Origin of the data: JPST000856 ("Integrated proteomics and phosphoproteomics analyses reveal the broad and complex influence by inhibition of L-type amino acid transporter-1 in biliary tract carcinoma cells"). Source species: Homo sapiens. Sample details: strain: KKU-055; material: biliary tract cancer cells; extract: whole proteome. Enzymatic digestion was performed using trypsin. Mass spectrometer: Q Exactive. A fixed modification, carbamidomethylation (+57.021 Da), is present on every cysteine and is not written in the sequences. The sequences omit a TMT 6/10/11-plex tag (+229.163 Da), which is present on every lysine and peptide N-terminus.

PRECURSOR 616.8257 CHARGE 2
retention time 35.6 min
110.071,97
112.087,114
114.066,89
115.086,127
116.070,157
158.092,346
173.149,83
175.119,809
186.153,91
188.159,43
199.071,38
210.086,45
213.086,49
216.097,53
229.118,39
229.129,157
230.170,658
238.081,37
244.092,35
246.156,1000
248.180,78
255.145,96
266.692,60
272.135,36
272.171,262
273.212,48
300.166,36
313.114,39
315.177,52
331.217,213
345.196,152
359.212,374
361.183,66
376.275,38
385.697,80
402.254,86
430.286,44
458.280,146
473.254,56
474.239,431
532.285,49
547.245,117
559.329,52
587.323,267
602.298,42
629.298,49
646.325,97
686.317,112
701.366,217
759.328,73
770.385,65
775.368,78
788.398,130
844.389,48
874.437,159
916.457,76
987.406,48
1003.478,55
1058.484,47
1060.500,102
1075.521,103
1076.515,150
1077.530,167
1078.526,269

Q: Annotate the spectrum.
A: 175.119 y1 +R; 246.156 y2 +A; 532.285 y5 +SQA; 646.325 y6 +N; 775.368 y7 +E; 874.437 y8 +V; 359.212 b1 +E; 458.280 b2 +V; 587.323 b3 +E; 701.366 b4 +N; 788.398 b5 +S; 916.457 b6 +Q; 158.092 y1-NH3; 229.129 y2-NH3; 300.166 y3-NH3; 629.298 y6-NH3; 770.385 b5-H2O; 331.217 a1; 430.286 a2; 559.329 a3; 216.097 int SQ; 229.118 int VE; 244.092 int EN; 112.087 imm R-NH3; 230.170 intact tag

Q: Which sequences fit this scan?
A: EVENSQAAR (prob. 99%)

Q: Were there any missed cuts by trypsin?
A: No site was missed.